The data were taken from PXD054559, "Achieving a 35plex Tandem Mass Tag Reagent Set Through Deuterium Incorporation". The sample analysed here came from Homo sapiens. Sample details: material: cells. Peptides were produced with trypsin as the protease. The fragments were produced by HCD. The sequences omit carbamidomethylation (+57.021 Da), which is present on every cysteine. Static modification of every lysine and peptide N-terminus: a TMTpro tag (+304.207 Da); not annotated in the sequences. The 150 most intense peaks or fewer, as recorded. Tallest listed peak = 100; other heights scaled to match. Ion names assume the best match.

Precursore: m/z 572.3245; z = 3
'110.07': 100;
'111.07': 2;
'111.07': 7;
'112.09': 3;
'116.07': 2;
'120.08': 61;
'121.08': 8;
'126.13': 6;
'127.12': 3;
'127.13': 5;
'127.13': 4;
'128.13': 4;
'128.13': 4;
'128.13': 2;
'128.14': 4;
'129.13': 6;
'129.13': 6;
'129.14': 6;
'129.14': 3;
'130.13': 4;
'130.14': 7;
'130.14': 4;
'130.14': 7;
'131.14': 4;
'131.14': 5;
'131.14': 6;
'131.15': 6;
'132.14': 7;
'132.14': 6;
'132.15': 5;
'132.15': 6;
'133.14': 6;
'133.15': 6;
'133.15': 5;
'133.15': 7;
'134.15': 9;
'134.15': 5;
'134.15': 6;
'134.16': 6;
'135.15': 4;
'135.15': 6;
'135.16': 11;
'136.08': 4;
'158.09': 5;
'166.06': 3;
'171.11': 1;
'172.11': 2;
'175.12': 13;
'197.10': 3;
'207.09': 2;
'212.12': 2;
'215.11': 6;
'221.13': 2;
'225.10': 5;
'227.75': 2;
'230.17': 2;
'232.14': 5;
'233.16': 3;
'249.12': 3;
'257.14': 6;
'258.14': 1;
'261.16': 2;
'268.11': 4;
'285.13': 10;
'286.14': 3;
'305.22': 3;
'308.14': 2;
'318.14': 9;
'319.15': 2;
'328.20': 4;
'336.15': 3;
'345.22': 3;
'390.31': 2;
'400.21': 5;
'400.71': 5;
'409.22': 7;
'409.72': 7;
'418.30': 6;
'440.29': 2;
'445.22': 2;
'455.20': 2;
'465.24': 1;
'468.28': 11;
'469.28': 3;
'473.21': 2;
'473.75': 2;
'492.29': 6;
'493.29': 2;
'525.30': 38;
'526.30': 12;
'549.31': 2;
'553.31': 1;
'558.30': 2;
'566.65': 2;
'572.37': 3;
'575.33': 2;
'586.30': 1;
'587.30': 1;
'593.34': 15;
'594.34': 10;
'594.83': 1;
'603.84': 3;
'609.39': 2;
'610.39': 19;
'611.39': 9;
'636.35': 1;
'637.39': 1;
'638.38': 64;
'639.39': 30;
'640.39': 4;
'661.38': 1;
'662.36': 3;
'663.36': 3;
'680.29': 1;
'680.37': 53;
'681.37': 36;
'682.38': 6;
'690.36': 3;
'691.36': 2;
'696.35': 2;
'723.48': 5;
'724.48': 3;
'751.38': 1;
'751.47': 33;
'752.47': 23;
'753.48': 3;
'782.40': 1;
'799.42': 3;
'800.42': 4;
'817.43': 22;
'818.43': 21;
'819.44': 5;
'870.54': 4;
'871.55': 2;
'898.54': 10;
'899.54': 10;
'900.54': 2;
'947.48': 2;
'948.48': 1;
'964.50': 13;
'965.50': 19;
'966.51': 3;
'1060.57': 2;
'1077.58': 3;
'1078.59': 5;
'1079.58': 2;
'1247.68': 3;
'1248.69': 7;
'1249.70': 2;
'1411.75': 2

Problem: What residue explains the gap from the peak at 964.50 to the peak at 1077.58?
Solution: The spacing comes out at 113.08. That corresponds to leucine or isoleucine (L/I), residue mass 113.08.

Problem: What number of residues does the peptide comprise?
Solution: 12 residues.

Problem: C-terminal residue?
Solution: Residue: arginine (R).

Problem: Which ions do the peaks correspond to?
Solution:
- 175.12: y1
- 232.14: y2
- 345.22: y3
- 492.29: y4
- 593.34: y5
- 680.37: y6
- 817.43: y7
- 409.22: y7^2
- 964.50: y8
- 1077.58: y9
- 1247.68: y11
- 468.28: b1
- 525.30: b2
- 638.38: b3
- 751.47: b4
- 898.54: b5
- 158.09: y1-NH3
- 215.11: y2-NH3
- 328.20: y3-NH3
- 575.33: y5-H2O
- 662.36: y6-H2O
- 799.42: y7-H2O
- 400.21: y7-H2O^2
- 947.48: y8-NH3
- 473.75: y8-H2O^2
- 440.29: a1
- 610.39: a3
- 723.48: a4
- 870.54: a5
- 566.65: precursor-NH3^3
- 171.11: internal GL
- 197.10: internal HS-CO
- 207.09: internal HS-H2O
- 221.13: internal TF-CO
- 225.10: internal HS
- 233.16: internal IF-CO
- 249.12: internal TF
- 257.14: internal FH-CO
- 261.16: internal IF
- 285.13: internal FH
- 318.14: internal STF-H2O
- 336.15: internal STF
- 473.21: internal FHST
- 110.07: immonium H
- 112.09: immonium R-NH3
- 120.08: immonium F
- 136.08: immonium Y
- 305.22: tag ion
- 126.13: tag reporter
- 127.12: tag reporter
- 127.13: tag reporter
- 127.13: tag reporter
- 128.13: tag reporter
- 128.13: tag reporter
- 128.13: tag reporter
- 128.14: tag reporter
- 129.13: tag reporter
- 129.13: tag reporter
- 129.14: tag reporter
- 129.14: tag reporter
- 130.13: tag reporter
- 130.14: tag reporter
- 130.14: tag reporter
- 130.14: tag reporter
- 131.14: tag reporter
- 131.14: tag reporter
- 131.14: tag reporter
- 131.15: tag reporter
- 132.14: tag reporter
- 132.14: tag reporter
- 132.15: tag reporter
- 132.15: tag reporter
- 133.14: tag reporter
- 133.15: tag reporter
- 133.15: tag reporter
- 133.15: tag reporter
- 134.15: tag reporter
- 134.15: tag reporter
- 134.15: tag reporter
- 134.16: tag reporter
- 135.15: tag reporter
- 135.15: tag reporter
- 135.16: tag reporter
- 111.07: immonium H+i
- 121.08: immonium F+i
- 258.14: internal FH-CO+i
- 286.14: internal FH+i
- 319.15: internal STF-H2O+i
- 400.71: y7-H2O^2+i
- 409.72: y7^2+i
- 469.28: b1+i
- 493.29: y4+i
- 526.30: b2+i
- 594.34: y5+i
- 611.39: a3+i
- 639.39: b3+i
- 640.39: b3+2i
- 663.36: y6-H2O+i
- 681.37: y6+i
- 682.38: y6+2i
- 724.48: a4+i
- 752.47: b4+i
- 753.48: b4+2i
- 818.43: y7+i
- 819.44: y7+2i
- 871.55: a5+i
- 899.54: b5+i
- 900.54: b5+2i
- 948.48: y8-NH3+i

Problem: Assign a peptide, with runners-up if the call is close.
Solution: YGLIFHSTFIGR
Confidence: 99%

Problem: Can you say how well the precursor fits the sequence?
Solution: Expected m/z 572.3248; deviation -0.6 ppm.

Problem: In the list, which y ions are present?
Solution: y1, y2, y3, y4, y5, y6, y7, y8, y9 and y11.